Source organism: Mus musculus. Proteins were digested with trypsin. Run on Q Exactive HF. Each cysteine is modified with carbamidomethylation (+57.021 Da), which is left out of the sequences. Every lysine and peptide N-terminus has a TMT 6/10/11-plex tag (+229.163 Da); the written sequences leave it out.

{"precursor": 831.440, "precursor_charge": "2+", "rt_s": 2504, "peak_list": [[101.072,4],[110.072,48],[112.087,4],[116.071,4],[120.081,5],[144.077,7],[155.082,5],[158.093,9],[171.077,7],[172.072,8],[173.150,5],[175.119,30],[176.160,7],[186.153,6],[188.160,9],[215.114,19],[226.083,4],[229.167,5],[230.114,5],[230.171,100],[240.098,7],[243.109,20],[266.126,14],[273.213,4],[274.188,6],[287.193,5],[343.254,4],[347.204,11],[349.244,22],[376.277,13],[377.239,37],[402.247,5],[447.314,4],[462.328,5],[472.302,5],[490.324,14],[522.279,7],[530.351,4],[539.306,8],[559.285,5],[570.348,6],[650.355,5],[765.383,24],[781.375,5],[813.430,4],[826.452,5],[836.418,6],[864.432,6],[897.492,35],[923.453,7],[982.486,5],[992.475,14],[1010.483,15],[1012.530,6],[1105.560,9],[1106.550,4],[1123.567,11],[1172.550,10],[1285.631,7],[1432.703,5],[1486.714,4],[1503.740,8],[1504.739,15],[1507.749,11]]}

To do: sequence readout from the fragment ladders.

The precursor sits at m/z 831.440 with charge 2+, so the neutral mass is 1660.865 Da.

y ions, from the C-terminus, starting at water plus a proton (19.018):
y1 175.119: +156.101 = R
y2 274.188: +99.069 = V
y3 402.247: +128.059 = Q
y4 539.306: +137.059 = H
y(n) 826.452: +287.146 = tentatively M + R, or T + W, order unknown
y(n) 897.492: +71.040 = A
y(n) 1172.550: +275.058 = tentatively C(+57.02) + D, order unknown
y(n) 1285.631: +113.081 = L/I
What is left from the last y ion to MH+: 376.24 = F with the terminal +229.16

b ions in order from the N-terminus, measured from a proton (1.007):
b1 377.239: +376.232 = F with the terminal +229.16
b2 490.324: +113.085 = L/I
b3 650.355: +160.031 = C(+57.02)
b4 765.383: +115.028 = D
b5 836.418: +71.035 = A
b6 923.453: +87.035 = S
b7 1010.483: +87.030 = S
b8 1123.567: +113.084 = L/I

The matched peptide is FICDASSLHQVR, calculated mass 1660.856 Da. The mass differences alone cannot distinguish L from I.

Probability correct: 99%
Ions assigned: 230.171 = cleaved tag, 110.072 = Imm-H, 377.239 = b1, 897.492 = y8, 175.119 = y1, 765.383 = b4, 349.244 = a1, 1010.483 = b7, 490.324 = b2, 266.126 = int. HQ, 992.475 = b7-H2O, 1123.567 = b8, 1172.550 = y10, 158.093 = y1-NH3, 1105.560 = b8-H2O, 539.306 = y4, 923.453 = b6, 1285.631 = y11, 522.279 = y4-NH3, 836.418 = b5, 274.188 = y2, 462.328 = a2, 120.081 = Imm-F, 826.452 = y7, 650.355 = b3, 982.486 = a7, 402.247 = y3, 112.087 = Imm-R-NH3, 101.072 = Imm-Q